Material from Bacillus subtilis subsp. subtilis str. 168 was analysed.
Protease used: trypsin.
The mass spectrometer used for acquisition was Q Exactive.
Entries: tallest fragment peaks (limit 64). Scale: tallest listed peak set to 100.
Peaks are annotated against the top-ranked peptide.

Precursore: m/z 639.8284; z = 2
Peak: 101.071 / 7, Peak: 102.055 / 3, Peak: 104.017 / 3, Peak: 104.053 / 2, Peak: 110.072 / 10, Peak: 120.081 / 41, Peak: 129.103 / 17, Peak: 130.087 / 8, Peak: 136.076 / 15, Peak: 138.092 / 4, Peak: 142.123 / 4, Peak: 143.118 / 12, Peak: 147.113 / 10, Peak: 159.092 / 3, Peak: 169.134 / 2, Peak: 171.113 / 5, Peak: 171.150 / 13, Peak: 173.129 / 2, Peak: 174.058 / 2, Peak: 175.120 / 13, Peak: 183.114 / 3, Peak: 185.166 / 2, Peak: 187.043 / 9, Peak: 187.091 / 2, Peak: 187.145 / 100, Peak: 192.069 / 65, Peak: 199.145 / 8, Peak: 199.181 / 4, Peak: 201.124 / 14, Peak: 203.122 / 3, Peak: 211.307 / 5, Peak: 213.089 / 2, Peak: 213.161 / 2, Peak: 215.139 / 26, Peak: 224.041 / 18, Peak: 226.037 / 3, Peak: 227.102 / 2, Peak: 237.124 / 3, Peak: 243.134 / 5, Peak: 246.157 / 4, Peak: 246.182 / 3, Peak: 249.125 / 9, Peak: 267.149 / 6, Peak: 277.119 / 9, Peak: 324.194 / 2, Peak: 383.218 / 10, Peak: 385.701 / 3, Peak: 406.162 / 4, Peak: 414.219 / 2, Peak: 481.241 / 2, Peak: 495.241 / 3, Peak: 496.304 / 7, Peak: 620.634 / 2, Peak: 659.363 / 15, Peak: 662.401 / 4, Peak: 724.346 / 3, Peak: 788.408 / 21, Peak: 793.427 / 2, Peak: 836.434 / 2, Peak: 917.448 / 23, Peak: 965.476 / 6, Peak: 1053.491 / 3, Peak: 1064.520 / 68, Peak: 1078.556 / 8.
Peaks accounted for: 175.120 -> y1 +R | 246.157 -> y2 +A | 383.218 -> y3 +H | 496.304 -> y4 +L | 659.363 -> y5 +Y | 788.408 -> y6 +E | 917.448 -> y7 +E | 1064.520 -> y8 +F | 215.139 -> b2 +TI | 385.701 -> y6-H2O^2+ | 187.145 -> a2 | 249.125 -> int FE-CO | 277.119 -> int FE | 406.162 -> int FEE | 102.055 -> Imm-E | 110.072 -> Imm-H | 120.081 -> Imm-F | 136.076 -> Imm-Y
Best hit: TIFEEYLHAR, secure
Modified residues: none | Molecular formula: C59H87N15O17 | Mass error: +1.4 ppm | Explained intensity: 57% | Source protein: Inositol-1-monophosphatase (suhB, Q45499) | Organism: Bacillus subtilis | Observed mass: 1277.642 Da